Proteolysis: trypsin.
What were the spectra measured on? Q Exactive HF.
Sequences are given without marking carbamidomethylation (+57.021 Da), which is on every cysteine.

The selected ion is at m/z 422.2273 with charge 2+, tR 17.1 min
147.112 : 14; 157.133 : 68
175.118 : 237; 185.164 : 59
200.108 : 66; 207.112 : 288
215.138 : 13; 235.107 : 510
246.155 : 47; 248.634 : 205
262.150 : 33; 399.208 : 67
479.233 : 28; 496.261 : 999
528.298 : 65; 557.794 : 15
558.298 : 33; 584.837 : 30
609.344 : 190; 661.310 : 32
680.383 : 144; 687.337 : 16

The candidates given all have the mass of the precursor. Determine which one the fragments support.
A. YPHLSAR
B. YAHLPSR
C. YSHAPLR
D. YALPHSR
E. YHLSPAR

Option: D; peptide: YALPHSR.

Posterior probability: 99%
Matched peaks:
  175.118 y1+
  207.112 a2+
  235.107 b2+
  248.634 y4++
  262.150 y2+
  399.208 y3+
  479.233 y4-NH3+
  496.261 y4+
  609.344 y5+
  680.383 y6+